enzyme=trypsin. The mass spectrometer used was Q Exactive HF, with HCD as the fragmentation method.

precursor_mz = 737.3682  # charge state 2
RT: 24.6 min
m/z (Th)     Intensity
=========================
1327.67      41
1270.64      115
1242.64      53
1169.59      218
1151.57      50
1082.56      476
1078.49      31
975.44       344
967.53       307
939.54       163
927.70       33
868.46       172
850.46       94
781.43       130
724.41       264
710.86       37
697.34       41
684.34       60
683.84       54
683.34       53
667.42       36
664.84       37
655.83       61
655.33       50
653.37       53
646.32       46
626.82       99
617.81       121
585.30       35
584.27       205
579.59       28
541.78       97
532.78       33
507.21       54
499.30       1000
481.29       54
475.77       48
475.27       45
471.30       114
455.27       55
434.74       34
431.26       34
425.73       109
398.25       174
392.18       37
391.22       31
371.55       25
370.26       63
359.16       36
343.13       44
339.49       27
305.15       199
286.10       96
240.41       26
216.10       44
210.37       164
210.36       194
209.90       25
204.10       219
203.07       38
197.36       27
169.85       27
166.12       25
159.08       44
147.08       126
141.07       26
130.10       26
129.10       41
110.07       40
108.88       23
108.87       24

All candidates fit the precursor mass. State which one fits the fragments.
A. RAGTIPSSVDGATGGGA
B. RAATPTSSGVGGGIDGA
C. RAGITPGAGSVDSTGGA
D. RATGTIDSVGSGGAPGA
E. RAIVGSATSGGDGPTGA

C fits best.

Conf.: very strong
Ions assigned: 141.07 = int(TG-H2O) | 147.08 = y2 | 159.08 = int(TG) | 203.07 = int(DS) | 204.10 = y3 | 216.10 = int(AGS) | 305.15 = y4 | 359.16 = int(GSVD) | 370.26 = a4 | 391.22 = b9^2+ | 392.18 = y5 | 398.25 = b4 | 425.73 = b10-H2O^2+ | 434.74 = b10^2+ | 471.30 = a5 | 475.27 = b11-H2O^2+ | 475.77 = b11-H2O^2+ isotope | 481.29 = b5-H2O | 499.30 = b5 | 507.21 = y6 | 532.78 = b12-H2O^2+ | 541.78 = b12^2+ | 585.30 = b13^2+ | 626.82 = b14-H2O^2+ | 653.37 = b7 | 655.33 = b15-H2O^2+ | 655.83 = b15-H2O^2+ isotope | 683.84 = b16-H2O^2+ | 684.34 = b16-H2O^2+ isotope | 724.41 = b8 | 781.43 = b9 | 850.46 = b10-H2O | 868.46 = b10 | 939.54 = a11 | 967.53 = b11 | 975.44 = y12 | 1082.56 = b12 | 1151.57 = b13-H2O | 1169.59 = b13 | 1242.64 = a14 | 1270.64 = b14 | 1327.67 = b15